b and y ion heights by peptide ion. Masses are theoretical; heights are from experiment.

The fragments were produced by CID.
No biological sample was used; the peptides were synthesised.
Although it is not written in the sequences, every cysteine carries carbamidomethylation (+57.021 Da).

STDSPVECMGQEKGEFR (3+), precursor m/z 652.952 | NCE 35
1) 1241.54 [4] [y(10)]
2) 1192.46 [19] [b(11)]
3) 1064.40 [40] [b(10)]
4) 1007.38 [62] [b(9)]
5) 950.47 [4] [y(8)]
6) 935.41 [98] [y(16)++]
7) 893.45 [52] [y(7)]
8) 884.89 [10000] [y(15)++]
9) 876.34 [1087] [b(8)]
10) 827.37 [3625] [y(14)++]
11) 818.33 [449] [b(15)++]
12) 783.86 [8062] [y(13)++]
13) 765.39 [49] [y(6)]
14) 753.81 [55] [b(14)++]
15) 735.33 [635] [y(12)++]
16) 725.30 [43] [b(13)++]
17) 716.31 [175] [b(7)]
18) 685.79 [651] [y(11)++]
19) 636.35 [270] [y(5)]
20) 621.27 [994] [y(10)++]
21) 587.27 [290] [b(6)]
22) 541.26 [209] [y(9)++]
23) 508.25 [117] [y(4)]
24) 488.20 [44] [b(5)]
25) 475.74 [330] [y(8)++]
26) 451.23 [50] [y(3)]
27) 447.23 [105] [y(7)++]
28) 391.15 [862] [b(4)]
29) 383.20 [73] [y(6)++]
30) 322.19 [471] [y(2)]
31) 304.11 [224] [b(3)]
32) 254.63 [11] [y(4)++]
33) 226.12 [30] [y(3)++]
34) 189.09 [186] [b(2)]

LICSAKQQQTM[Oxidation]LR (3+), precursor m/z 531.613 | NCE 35
1) 1057.55 [4] [b(9)]
2) 929.49 [29] [b(8)]
3) 920.46 [19] [y(7)]
4) 801.43 [52] [b(7)]
5) 792.40 [42] [y(6)]
6) 740.37 [245] [y(12)++]
7) 709.86 [104] [b(12)++]
8) 683.83 [10000] [y(11)++]
9) 673.37 [47] [b(6)]
10) 664.34 [126] [y(5)]
11) 653.32 [51] [b(11)++]
12) 603.82 [1698] [y(10)++]
13) 579.80 [24] [b(10)++]
14) 560.30 [368] [y(9)++]
15) 545.28 [54] [b(5)]
16) 536.29 [110] [y(4)]
17) 529.28 [2] [b(9)++]
18) 474.24 [105] [b(4)]
19) 465.25 [159] [b(8)++]
20) 460.73 [115] [y(7)++]
21) 435.24 [80] [y(3)]
22) 401.22 [51] [b(7)++]
23) 396.71 [48] [y(6)++]
24) 387.21 [379] [b(3)]
25) 337.19 [9] [b(6)++]
26) 332.68 [30] [y(5)++]
27) 288.20 [38] [y(2)]
28) 227.18 [655] [b(2)]
29) 218.12 [13] [y(3)++]
30) 175.12 [74] [y(1)]

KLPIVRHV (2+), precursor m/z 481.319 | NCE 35
1) 844.55 [779] [b(7)]
2) 833.54 [999] [y(7)]
3) 720.45 [10000] [y(6)]
4) 707.49 [195] [b(6)]
5) 623.40 [414] [y(5)]
6) 551.39 [163] [b(5)]
7) 510.31 [783] [y(4)]
8) 452.32 [847] [b(4)]
9) 422.78 [2561] [b(7)++]
10) 417.27 [2581] [y(7)++]
11) 411.25 [327] [y(3)]
12) 360.73 [5776] [y(6)++]
13) 354.25 [73] [b(6)++]
14) 339.24 [151] [b(3)]
15) 312.20 [100] [y(5)++]
16) 276.20 [127] [b(5)++]
17) 255.15 [186] [y(2)]
18) 242.19 [1410] [b(2)]

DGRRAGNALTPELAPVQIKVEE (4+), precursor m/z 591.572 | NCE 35
1) 1254.69 [3] [y(11)]
2) 1238.62 [1] [b(12)]
3) 1125.65 [9] [y(10)]
4) 1124.62 [2] [y(21)++]
5) 1109.58 [3] [b(11)]
6) 1108.61 [3] [b(21)++]
7) 1012.57 [74] [y(9)]
8) 1012.53 [74] [b(10)]
9) 994.56 [41] [b(19)++]
10) 941.53 [2281] [y(8)]
11) 930.51 [404] [b(18)++]
12) 911.48 [32] [b(9)]
13) 904.49 [28] [y(17)++]
14) 875.98 [67] [y(16)++]
15) 873.97 [646] [b(17)++]
16) 844.48 [286] [y(7)]
17) 809.94 [421] [b(16)++]
18) 798.40 [41] [b(8)]
19) 783.44 [27] [y(14)++]
20) 760.40 [62] [b(15)++]
21) 745.41 [1216] [y(6)]
22) 727.36 [204] [b(7)]
23) 711.88 [10000] [b(14)++]
24) 676.38 [2551] [y(12)++]
25) 676.36 [2551] [b(13)++]
26) 663.37 [262] [b(19)+++]
27) 627.85 [76] [y(11)++]
28) 620.67 [2686] [b(18)+++]
29) 619.82 [1724] [b(12)++]
30) 617.35 [602] [y(5)]
31) 613.32 [42] [b(6)]
32) 563.33 [347] [y(10)++]
33) 556.30 [215] [b(5)]
34) 555.29 [278] [b(11)++]
35) 540.29 [250] [b(16)+++]
36) 506.79 [554] [y(9)++]
37) 506.77 [554] [b(10)++]
38) 504.27 [651] [y(4)]
39) 485.26 [52] [b(4)]
40) 456.24 [80] [b(9)++]
41) 413.55 [186] [b(12)+++]
42) 399.70 [27] [b(8)++]
43) 376.17 [74] [y(3)]
44) 373.21 [98] [y(6)++]
45) 370.53 [34] [b(11)+++]
46) 364.18 [104] [b(7)++]
47) 338.18 [31] [b(10)+++]
48) 329.16 [26] [b(3)]
49) 309.18 [20] [y(5)++]
50) 307.16 [8] [b(6)++]
51) 304.50 [11] [b(9)+++]
52) 277.10 [110] [y(2)]
53) 243.13 [36] [b(4)++]
54) 243.12 [36] [b(7)+++]
55) 205.11 [5] [b(6)+++]
56) 186.10 [10] [b(5)+++]
57) 173.06 [1] [b(2)]

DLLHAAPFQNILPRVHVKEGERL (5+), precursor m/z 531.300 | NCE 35
1) 1222.70 [1] [y(10)]
2) 1107.56 [55] [b(10)]
3) 1025.59 [2] [b(18)++]
4) 993.52 [55] [b(9)]
5) 968.05 [2] [y(16)++]
6) 967.53 [2] [y(8)]
7) 961.54 [5] [b(17)++]
8) 894.52 [15] [y(15)++]
9) 865.46 [423] [b(8)]
10) 846.49 [6] [y(22)+++]
11) 843.48 [10] [b(15)++]
12) 841.13 [5] [b(22)+++]
13) 830.49 [52] [y(14)++]
14) 830.47 [52] [y(7)]
15) 808.79 [2] [y(21)+++]
16) 773.46 [37] [y(13)++]
17) 771.10 [17] [y(20)+++]
18) 731.40 [164] [y(6)]
19) 727.08 [11] [b(19)+++]
20) 725.41 [325] [y(19)+++]
21) 718.39 [261] [b(7)]
22) 716.92 [195] [y(12)++]
23) 715.89 [25] [b(13)++]
24) 701.73 [108] [y(18)+++]
25) 684.06 [67] [b(18)+++]
26) 667.37 [128] [b(12)++]
27) 660.38 [238] [y(11)++]
28) 641.36 [57] [b(17)+++]
29) 621.34 [2446] [b(6)]
30) 610.82 [255] [b(11)++]
31) 603.31 [1497] [y(5)]
32) 562.65 [28] [b(15)+++]
33) 554.28 [10000] [b(10)++]
34) 550.30 [178] [b(5)]
35) 533.80 [13] [y(9)++]
36) 497.26 [473] [b(9)++]
37) 484.27 [55] [y(8)++]
38) 479.26 [302] [b(4)]
39) 478.28 [2029] [y(12)+++]
40) 474.27 [97] [y(4)]
41) 440.59 [384] [y(11)+++]
42) 433.23 [657] [b(8)++]
43) 417.25 [49] [y(3)]
44) 415.74 [331] [y(7)++]
45) 408.24 [21] [y(10)+++]
46) 366.21 [49] [y(6)++]
47) 359.70 [1248] [b(7)++]
48) 356.20 [13] [y(9)+++]
49) 342.20 [48] [b(3)]
50) 323.18 [18] [y(8)+++]
51) 311.17 [936] [b(6)++]
52) 302.16 [211] [y(5)++]
53) 277.50 [8] [y(7)+++]
54) 244.47 [15] [y(6)+++]
55) 240.13 [18] [b(4)++]
56) 229.12 [414] [b(2)]
57) 209.13 [49] [y(3)++]

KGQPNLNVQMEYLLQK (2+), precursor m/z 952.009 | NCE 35
1) 1774.92 [1390] [y(15)]
2) 1756.91 [1174] [b(15)]
3) 1717.89 [87] [y(14)]
4) 1628.85 [7451] [b(14)]
5) 1589.84 [10000] [y(13)]
6) 1515.76 [8047] [b(13)]
7) 1492.78 [997] [y(12)]
8) 1402.68 [4768] [b(12)]
9) 1378.74 [1218] [y(11)]
10) 1265.66 [4778] [y(10)]
11) 1239.61 [6440] [b(11)]
12) 1151.61 [3760] [y(9)]
13) 1110.57 [2769] [b(10)]
14) 1052.54 [5161] [y(8)]
15) 979.53 [2930] [b(9)]
16) 924.49 [5942] [y(7)]
17) 887.96 [4524] [y(15)++]
18) 878.96 [1930] [b(15)++]
19) 859.45 [1678] [y(14)++]
20) 851.47 [5522] [b(8)]
21) 814.93 [2046] [b(14)++]
22) 795.42 [7090] [y(13)++]
23) 793.45 [3926] [y(6)]
24) 758.38 [4963] [b(13)++]
25) 752.40 [2170] [b(7)]
26) 701.84 [7671] [b(12)++]
27) 664.40 [5566] [y(5)]
28) 638.36 [2988] [b(6)]
29) 633.33 [423] [y(10)++]
30) 620.31 [2874] [b(11)++]
31) 576.31 [423] [y(9)++]
32) 555.79 [1025] [b(10)++]
33) 525.28 [746] [b(5)]
34) 501.34 [2568] [y(4)]
35) 490.27 [592] [b(9)++]
36) 426.24 [546] [b(8)++]
37) 411.24 [569] [b(4)]
38) 388.26 [3318] [y(3)]
39) 314.18 [917] [b(3)]
40) 275.17 [575] [y(2)]

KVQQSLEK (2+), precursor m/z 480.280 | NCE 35
1) 831.46 [10000] [y(7)]
2) 813.45 [4641] [b(7)]
3) 732.39 [8569] [y(6)]
4) 684.40 [1853] [b(6)]
5) 604.33 [1536] [y(5)]
6) 571.32 [909] [b(5)]
7) 484.29 [368] [b(4)]
8) 476.27 [312] [y(4)]
9) 416.23 [1888] [y(7)++]
10) 389.24 [803] [y(3)]
11) 356.23 [953] [b(3)]
12) 342.71 [90] [b(6)++]
13) 302.67 [31] [y(5)++]
14) 286.16 [187] [b(5)++]
15) 276.16 [1215] [y(2)]
16) 228.17 [533] [b(2)]
17) 147.11 [983] [y(1)]

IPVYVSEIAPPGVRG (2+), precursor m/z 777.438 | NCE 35
1) 1440.78 [39] [y(14)]
2) 1343.73 [294] [y(13)]
3) 1322.74 [75] [b(13)]
4) 1244.66 [809] [y(12)]
5) 1223.67 [12] [b(12)]
6) 1166.65 [17] [b(11)]
7) 1081.60 [1021] [y(11)]
8) 1069.59 [105] [b(10)]
9) 982.53 [2646] [y(10)]
10) 972.54 [3821] [b(9)]
11) 901.50 [1188] [b(8)]
12) 895.50 [667] [y(9)]
13) 788.42 [1168] [b(7)]
14) 766.46 [838] [y(8)]
15) 739.92 [328] [b(14)++]
16) 720.90 [534] [y(14)++]
17) 672.37 [33] [y(13)++]
18) 659.38 [178] [b(6)]
19) 653.37 [3130] [y(7)]
20) 622.84 [14] [y(12)++]
21) 582.34 [10000] [y(6)]
22) 572.34 [560] [b(5)]
23) 541.30 [10] [y(11)++]
24) 485.28 [284] [y(5)]
25) 473.28 [234] [b(4)]
26) 448.25 [9] [y(9)++]
27) 388.23 [44] [y(4)]
28) 331.21 [38] [y(3)]
29) 327.19 [8] [y(7)++]
30) 310.21 [106] [b(3)]
31) 232.14 [24] [y(2)]

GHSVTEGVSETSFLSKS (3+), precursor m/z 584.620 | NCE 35
1) 1431.68 [20] [b(14)]
2) 1318.59 [8] [b(13)]
3) 1171.52 [19] [b(12)]
4) 1141.57 [8] [y(11)]
5) 985.48 [127] [y(9)]
6) 983.44 [85] [b(10)]
7) 898.45 [110] [y(8)]
8) 854.40 [69] [b(9)]
9) 847.92 [283] [y(16)++]
10) 823.90 [10000] [b(16)++]
11) 779.39 [243] [y(15)++]
12) 769.41 [404] [y(7)]
13) 767.37 [1082] [b(8)]
14) 759.86 [1678] [b(15)++]
15) 735.87 [56] [y(14)++]
16) 716.34 [1155] [b(14)++]
17) 686.34 [102] [y(13)++]
18) 668.36 [388] [y(6)]
19) 668.30 [388] [b(7)]
20) 659.80 [172] [b(13)++]
21) 611.28 [35] [b(6)]
22) 581.33 [18] [y(5)]
23) 571.29 [612] [y(11)++]
24) 542.78 [864] [y(10)++]
25) 542.75 [864] [b(11)++]
26) 493.25 [359] [y(9)++]
27) 492.23 [635] [b(10)++]
28) 482.24 [191] [b(5)]
29) 434.26 [96] [y(4)]
30) 427.70 [336] [b(9)++]
31) 385.21 [77] [y(7)++]
32) 384.19 [416] [b(8)++]
33) 381.19 [379] [b(4)]
34) 334.68 [63] [y(6)++]
35) 334.65 [63] [b(7)++]
36) 321.18 [278] [y(3)]
37) 306.14 [8] [b(6)++]
38) 291.17 [12] [y(5)++]
39) 282.12 [55] [b(3)]
40) 234.14 [227] [y(2)]
41) 217.63 [9] [y(4)++]
42) 195.09 [65] [b(2)]
43) 191.10 [44] [b(4)++]

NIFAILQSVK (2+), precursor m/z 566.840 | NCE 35
1) 1018.63 [13] [y(9)]
2) 986.57 [335] [b(9)]
3) 905.55 [10000] [y(8)]
4) 887.50 [408] [b(8)]
5) 800.47 [904] [b(7)]
6) 758.48 [2341] [y(7)]
7) 687.44 [1477] [y(6)]
8) 672.41 [1193] [b(6)]
9) 574.36 [1426] [y(5)]
10) 559.32 [1244] [b(5)]
11) 509.82 [180] [y(9)++]
12) 461.27 [1526] [y(4)]
13) 453.28 [424] [y(8)++]
14) 446.24 [1102] [b(4)]
15) 379.74 [5] [y(7)++]
16) 375.20 [1366] [b(3)]
17) 333.21 [1339] [y(3)]
18) 246.18 [208] [y(2)]
19) 228.13 [1927] [b(2)]

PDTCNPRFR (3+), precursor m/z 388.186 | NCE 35
1) 849.41 [20] [y(6)]
2) 689.38 [18] [y(5)]
3) 685.26 [12] [b(6)]
4) 588.21 [44] [b(5)]
5) 575.34 [25] [y(4)]
6) 533.25 [10000] [y(8)++]
7) 494.72 [97] [b(8)++]
8) 475.73 [6621] [y(7)++]
9) 474.17 [110] [b(4)]
10) 425.21 [559] [y(6)++]
11) 421.18 [106] [b(7)++]
12) 345.20 [92] [y(5)++]
13) 322.19 [197] [y(2)]
14) 314.13 [169] [b(3)]
15) 288.17 [88] [y(4)++]
16) 213.09 [857] [b(2)]
17) 175.12 [152] [y(1)]

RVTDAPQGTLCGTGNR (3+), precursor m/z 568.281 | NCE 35
1) 1199.58 [33] [b(11)]
2) 1063.49 [23] [y(10)]
3) 1039.55 [975] [b(10)]
4) 935.44 [620] [y(9)]
5) 926.47 [942] [b(9)]
6) 878.41 [257] [y(8)]
7) 825.42 [410] [b(8)]
8) 777.37 [1815] [y(7)]
9) 773.87 [330] [y(15)++]
10) 768.40 [1305] [b(7)]
11) 764.86 [1074] [b(15)++]
12) 707.84 [1490] [b(14)++]
13) 679.33 [4854] [b(13)++]
14) 664.28 [10000] [y(6)]
15) 640.34 [291] [b(6)]
16) 628.81 [1964] [b(12)++]
17) 616.30 [212] [y(12)++]
18) 600.30 [7026] [b(11)++]
19) 580.78 [1532] [y(11)++]
20) 543.29 [3840] [b(5)]
21) 520.28 [7559] [b(10)++]
22) 504.25 [5562] [y(5)]
23) 472.25 [676] [b(4)]
24) 468.22 [1244] [y(9)++]
25) 463.74 [3958] [b(9)++]
26) 447.23 [1296] [y(4)]
27) 439.71 [970] [y(8)++]
28) 413.21 [634] [b(8)++]
29) 389.19 [798] [y(7)++]
30) 384.70 [825] [b(7)++]
31) 357.22 [232] [b(3)]
32) 346.18 [2534] [y(3)]
33) 332.65 [1477] [y(6)++]
34) 320.67 [290] [b(6)++]
35) 289.16 [409] [y(2)]
36) 272.15 [233] [b(5)++]
37) 256.18 [103] [b(2)]
38) 252.63 [48] [y(5)++]
39) 236.63 [18] [b(4)++]
40) 224.12 [27] [y(4)++]
41) 175.12 [251] [y(1)]